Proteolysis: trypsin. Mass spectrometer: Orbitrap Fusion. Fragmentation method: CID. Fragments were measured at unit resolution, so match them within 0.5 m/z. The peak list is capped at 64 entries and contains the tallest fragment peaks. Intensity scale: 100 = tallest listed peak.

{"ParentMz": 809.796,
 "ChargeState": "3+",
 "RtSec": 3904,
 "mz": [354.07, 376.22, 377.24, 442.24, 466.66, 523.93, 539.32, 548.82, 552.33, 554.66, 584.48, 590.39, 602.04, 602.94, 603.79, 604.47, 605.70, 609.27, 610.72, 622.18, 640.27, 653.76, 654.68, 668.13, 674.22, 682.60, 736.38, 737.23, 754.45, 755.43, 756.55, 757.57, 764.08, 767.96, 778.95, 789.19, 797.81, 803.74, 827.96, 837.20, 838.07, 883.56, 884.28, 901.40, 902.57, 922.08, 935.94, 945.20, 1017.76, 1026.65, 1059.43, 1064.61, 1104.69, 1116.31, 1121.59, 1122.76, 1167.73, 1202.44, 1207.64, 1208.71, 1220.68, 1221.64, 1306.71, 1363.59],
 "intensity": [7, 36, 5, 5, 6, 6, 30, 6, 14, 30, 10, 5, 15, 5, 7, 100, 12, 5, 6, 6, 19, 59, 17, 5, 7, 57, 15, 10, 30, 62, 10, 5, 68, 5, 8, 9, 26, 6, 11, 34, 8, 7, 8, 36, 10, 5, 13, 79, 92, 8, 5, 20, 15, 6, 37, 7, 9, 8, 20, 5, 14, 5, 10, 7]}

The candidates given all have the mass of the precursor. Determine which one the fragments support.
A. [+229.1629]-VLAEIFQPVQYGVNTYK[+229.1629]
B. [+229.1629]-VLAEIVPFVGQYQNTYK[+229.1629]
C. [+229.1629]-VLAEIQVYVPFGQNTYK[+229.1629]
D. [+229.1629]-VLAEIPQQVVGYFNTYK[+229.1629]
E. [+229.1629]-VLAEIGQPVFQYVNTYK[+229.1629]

Best fit: D
Ion matches (b and y): 9 for A, 8 for B, 9 for C, 15 for D and 8 for E.

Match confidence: 99%
Peak assignments: 376.22 is y1; 539.32 is y2; 640.27 is y3; 754.45 is y4; 901.40 is y5; 1064.61 is y6; 1121.59 is y7; 1220.68 is y8; 610.72 is y8++; 837.20 is y12++; 442.24 is b2; 755.43 is b5; 554.66 is b8++; 1207.64 is b9; 604.47 is b9++; 1306.71 is b10; 653.76 is b10++; 1363.59 is b11; 682.60 is b11++; 764.08 is b12++; 945.20 is b15++; 1026.65 is b16++; 736.38 is y4-H2O; 883.56 is y5-H2O; 602.04 is y8-H2O++; 827.96 is y12-H2O++; 935.94 is b15-H2O++; 1017.76 is b16-H2O++; 377.24 is y1 M+1; 756.55 is b5 M+1; 902.57 is y5 M+1; 1122.76 is y7 M+1; 1208.71 is b9 M+1; 1221.64 is y8 M+1